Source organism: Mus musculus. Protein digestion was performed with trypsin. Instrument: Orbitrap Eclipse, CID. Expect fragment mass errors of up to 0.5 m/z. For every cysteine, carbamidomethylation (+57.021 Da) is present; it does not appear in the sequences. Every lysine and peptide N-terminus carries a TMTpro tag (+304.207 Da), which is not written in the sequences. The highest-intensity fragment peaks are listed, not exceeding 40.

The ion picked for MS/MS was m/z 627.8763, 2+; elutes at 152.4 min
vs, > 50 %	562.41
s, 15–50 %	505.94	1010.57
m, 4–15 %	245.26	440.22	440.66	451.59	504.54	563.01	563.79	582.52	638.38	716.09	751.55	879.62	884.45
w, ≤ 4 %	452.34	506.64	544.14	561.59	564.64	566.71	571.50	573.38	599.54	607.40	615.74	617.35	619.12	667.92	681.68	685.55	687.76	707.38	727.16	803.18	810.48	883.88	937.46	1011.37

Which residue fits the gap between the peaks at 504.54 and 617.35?
The spacing comes out at 112.81. That corresponds to leucine or isoleucine (L/I), residue mass 113.08.

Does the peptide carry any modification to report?
No, nothing to report.

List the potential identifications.
1) IGYLGAMLL	99%

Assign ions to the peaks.
y2 (245.26), y5 (504.54), y6 (617.35), prec-H2O++ (619.12), b3 (638.38), b4 (751.55), b6 (879.62), b7 (1010.57)